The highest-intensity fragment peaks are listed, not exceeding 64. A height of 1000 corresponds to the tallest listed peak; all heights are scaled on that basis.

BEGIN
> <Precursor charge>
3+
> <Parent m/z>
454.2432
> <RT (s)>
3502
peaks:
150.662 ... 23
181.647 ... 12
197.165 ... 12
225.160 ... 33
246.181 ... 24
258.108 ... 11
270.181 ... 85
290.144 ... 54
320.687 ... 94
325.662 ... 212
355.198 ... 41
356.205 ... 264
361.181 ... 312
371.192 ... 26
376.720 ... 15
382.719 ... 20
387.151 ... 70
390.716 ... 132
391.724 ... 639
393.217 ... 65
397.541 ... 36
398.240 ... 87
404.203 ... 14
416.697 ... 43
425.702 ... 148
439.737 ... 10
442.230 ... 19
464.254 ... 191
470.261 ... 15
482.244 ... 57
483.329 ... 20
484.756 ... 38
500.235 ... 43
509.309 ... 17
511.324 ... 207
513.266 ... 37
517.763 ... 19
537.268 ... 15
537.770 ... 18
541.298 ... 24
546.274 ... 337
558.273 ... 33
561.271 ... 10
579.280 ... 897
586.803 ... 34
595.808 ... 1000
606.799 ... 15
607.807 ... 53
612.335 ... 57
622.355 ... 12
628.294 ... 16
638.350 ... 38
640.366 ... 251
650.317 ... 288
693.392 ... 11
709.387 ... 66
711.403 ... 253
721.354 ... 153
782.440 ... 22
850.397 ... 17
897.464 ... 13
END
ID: GLVGAIEAADAM[Oxidation]VK (99%)
Modifications: oxidation on M12; Monoisotopic mass: 1359.7068 Da; Precursor mass error: +0.7 ppm; Intensity explained: 74%; Bonds covered: 11 of 13; Stretches of unproven order: G1-L2, V13-K14
Identified fragments: 246.18 is y(2) +VK; 393.22 is y(3) +M[Oxidation]; 464.25 is y(4) +A; 579.28 is y(5) +D; 290.14 is y(5)(2+); 650.32 is y(6) +A; 325.66 is y(6)(2+); 721.35 is y(7) +A; 361.18 is y(7)(2+); 850.40 is y(8) +E; 425.70 is y(8)(2+); 482.24 is y(9)(2+) +I; 517.76 is y(10)(2+) +A; 546.27 is y(11)(2+) +G; 595.81 is y(12)(2+) +V; 397.54 is y(12)(3+); 270.18 is b(3) +GLV; 398.24 is b(5) +GA; 511.32 is b(6) +I; 640.37 is b(7) +E; 711.40 is b(8) +A; 782.44 is b(9) +A; 897.46 is b(10) +D; 561.27 is y(5)-H2O; 416.70 is y(8)-H2O(2+); 537.27 is y(11)-H2O(2+); 586.80 is y(12)-H2O(2+); 622.36 is b(7)-H2O; 693.39 is b(8)-H2O; 483.33 is a(6); 258.11 is internal AAD; 371.19 is internal GAIE; 387.15 is internal EAAD; 537.77 is y(11)-H2O(2+) iso1

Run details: Species of origin: Salmonella enterica subsp. enterica serovar Typhimurium str. LT2. Chemical probes were used to study the native assembly state of a bacterial microcompartment from Salmonella typhimurium LT2. Purified microcompartments were cross-linked with DSSO and analysed by cross-linking mass spectrometry to map protein-protein interactions among shell and cargo proteins. The runs are search results of one cross-linked sample acquired with different fragmentation strategies. Sample conditions: strain: LT2; treatment: DSSO cross-linker. Digestion was done with trypsin. Fragmentation by CID; spectra measured on Orbitrap Fusion Lumos.